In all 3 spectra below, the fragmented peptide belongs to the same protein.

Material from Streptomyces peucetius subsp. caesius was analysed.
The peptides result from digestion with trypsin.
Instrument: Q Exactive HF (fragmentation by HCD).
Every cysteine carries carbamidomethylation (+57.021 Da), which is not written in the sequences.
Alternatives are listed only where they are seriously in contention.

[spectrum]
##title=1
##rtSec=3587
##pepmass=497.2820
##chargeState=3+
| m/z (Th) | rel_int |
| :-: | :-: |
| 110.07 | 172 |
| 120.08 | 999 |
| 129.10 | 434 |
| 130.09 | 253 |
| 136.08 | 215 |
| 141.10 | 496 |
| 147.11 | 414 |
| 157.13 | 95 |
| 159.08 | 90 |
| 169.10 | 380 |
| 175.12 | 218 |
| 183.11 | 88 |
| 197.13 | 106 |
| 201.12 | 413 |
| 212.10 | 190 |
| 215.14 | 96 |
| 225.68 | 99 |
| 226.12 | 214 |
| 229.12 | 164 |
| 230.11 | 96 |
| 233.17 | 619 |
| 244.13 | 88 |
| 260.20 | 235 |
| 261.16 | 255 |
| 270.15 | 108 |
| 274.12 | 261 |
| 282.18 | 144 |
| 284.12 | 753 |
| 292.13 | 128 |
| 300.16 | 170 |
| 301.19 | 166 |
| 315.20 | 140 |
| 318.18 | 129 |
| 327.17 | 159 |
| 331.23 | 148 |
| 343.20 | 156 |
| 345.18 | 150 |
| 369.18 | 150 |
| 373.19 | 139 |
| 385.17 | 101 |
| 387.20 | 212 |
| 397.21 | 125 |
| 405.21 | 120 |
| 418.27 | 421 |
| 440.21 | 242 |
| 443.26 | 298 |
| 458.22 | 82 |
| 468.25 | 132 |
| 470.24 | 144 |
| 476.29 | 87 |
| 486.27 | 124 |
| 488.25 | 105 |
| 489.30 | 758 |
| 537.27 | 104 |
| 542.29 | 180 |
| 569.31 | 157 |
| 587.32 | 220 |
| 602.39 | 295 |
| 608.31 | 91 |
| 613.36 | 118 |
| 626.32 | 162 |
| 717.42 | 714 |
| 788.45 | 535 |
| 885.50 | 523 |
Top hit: LFGSVTPADIASAIK
Estimated confidence: near certain, 99%
Marked peaks: 147.11: y(1) | 260.20: y(2) | 331.23: y(3) | 418.27: y(4) | 489.30: y(5) | 602.39: y(6) | 717.42: y(7) | 788.45: y(8) | 885.50: y(9) | 443.26: y(9)^2+ | 261.16: b(2) | 318.18: b(3) | 405.21: b(4) | 129.10: y(1)-18 | 130.09: y(1)-17 | 201.12: y(4)-17^2+ | 387.20: b(4)-18 | 486.27: b(5)-18 | 587.32: b(6)-18 | 233.17: a(2) | 141.10: int. PA-28 | 159.08: int. AS | 169.10: int. PA | 212.10: int. ASA-18 | 226.12: int. GSV-18 | 229.12: int. DI | 230.11: int. ASA | 244.13: int. GSV | 270.15: int. TPA | 274.12: int. FGS-18 | 284.12: int. PAD | 292.13: int. FGS | 300.16: int. ADI | 343.20: int. IASA | 385.17: int. TPAD | 397.21: int. PADI | 468.25: int. PADIA | 120.08: Imm-F

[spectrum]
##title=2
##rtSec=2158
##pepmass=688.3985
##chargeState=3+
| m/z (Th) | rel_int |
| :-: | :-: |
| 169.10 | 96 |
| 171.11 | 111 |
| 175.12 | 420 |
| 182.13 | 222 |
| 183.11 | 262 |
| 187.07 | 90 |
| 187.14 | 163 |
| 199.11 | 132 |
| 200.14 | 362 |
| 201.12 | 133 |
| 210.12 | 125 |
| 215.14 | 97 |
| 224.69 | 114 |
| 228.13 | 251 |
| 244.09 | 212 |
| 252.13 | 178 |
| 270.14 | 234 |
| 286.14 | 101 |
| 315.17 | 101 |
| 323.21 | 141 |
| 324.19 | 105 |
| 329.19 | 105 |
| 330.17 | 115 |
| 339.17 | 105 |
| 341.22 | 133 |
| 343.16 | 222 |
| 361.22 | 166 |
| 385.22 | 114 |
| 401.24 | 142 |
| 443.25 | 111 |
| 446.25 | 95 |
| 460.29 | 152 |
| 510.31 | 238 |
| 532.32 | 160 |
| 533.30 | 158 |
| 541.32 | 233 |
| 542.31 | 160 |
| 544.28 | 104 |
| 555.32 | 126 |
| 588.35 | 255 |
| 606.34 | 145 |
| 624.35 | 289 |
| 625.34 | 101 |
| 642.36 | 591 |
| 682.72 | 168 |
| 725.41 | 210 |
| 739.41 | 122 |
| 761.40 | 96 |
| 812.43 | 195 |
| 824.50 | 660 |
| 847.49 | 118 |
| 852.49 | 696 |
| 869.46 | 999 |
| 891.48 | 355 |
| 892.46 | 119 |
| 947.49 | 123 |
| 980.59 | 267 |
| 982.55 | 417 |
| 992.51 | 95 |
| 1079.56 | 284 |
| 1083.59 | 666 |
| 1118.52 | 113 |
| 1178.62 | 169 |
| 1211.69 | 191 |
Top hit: RVELGSPIKTLGSHQVSVR
Estimated confidence: near certain, 99%
Marked peaks: 175.12: y(1) | 361.22: y(3) | 460.29: y(4) | 588.35: y(5) | 725.41: y(6) | 812.43: y(7) | 869.46: y(8) | 982.55: y(9) | 1083.59: y(10) | 542.31: y(10)^2+ | 1211.69: y(11) | 606.34: y(11)^2+ | 385.22: b(3) | 555.32: b(5) | 642.36: b(6) | 739.41: b(7) | 852.49: b(8) | 980.59: b(9) | 541.32: b(10)^2+ | 443.25: y(4)-17 | 533.30: y(10)-18^2+ | 624.35: b(6)-18 | 625.34: b(6)-17 | 532.32: b(10)-18^2+ | 824.50: a(8) | 682.72: precursor-17^3+ | 171.11: int. LG | 187.14: int. TL-28 | 200.14: int. QV-28 | 215.14: int. TL | 228.13: int. QV | 315.17: int. QVS

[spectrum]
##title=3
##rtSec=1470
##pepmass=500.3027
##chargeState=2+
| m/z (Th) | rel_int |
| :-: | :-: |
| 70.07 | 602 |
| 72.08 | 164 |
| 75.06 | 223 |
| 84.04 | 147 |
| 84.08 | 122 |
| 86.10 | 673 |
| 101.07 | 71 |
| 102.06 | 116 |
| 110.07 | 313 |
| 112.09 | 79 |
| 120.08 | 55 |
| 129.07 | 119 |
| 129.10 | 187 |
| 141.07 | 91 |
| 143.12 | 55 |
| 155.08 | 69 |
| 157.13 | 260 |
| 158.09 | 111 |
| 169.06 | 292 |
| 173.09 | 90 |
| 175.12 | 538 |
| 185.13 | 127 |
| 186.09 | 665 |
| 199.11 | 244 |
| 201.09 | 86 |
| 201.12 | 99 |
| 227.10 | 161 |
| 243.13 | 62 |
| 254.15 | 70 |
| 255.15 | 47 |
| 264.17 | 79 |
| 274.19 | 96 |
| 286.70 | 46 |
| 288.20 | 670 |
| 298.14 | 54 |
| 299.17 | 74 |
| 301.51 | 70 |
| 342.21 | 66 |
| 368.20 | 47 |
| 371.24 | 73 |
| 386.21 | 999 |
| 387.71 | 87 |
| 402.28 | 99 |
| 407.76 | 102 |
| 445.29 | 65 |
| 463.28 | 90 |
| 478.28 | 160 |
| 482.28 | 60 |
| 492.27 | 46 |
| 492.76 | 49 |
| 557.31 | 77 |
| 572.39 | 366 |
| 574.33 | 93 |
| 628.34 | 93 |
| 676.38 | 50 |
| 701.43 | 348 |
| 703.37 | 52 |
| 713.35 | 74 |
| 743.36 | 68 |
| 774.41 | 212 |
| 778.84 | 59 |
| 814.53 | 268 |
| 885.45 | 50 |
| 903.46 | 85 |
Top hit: GQLEAVKVR
Estimated confidence: near certain, 99%
Marked peaks: 175.12: y(1) | 274.19: y(2) | 402.28: y(3) | 572.39: y(5) | 286.70: y(5)^2+ | 701.43: y(6) | 407.76: y(7)^2+ | 186.09: b(2) | 299.17: b(3) | 342.21: y(6)-18^2+ | 463.28: y(8)-17^2+ | 169.06: b(2)-17 | 158.09: a(2) | 72.08: Imm-V | 84.04: Imm-E-18 | 84.08: Imm-K-17 | 86.10: Imm-L/I | 101.07: Imm-Q | 102.06: Imm-E | 112.09: Imm-R-17

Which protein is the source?
Large ribosomal subunit protein bL9 (rplI, A0ABY6IBA9).

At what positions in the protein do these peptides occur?
GQLEAVKVR (70-78), LFGSVTPADIASAIK (89-103), RVELGSPIKTLGSHQVSVR (114-132).

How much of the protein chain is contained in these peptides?
43/148 residues (29%).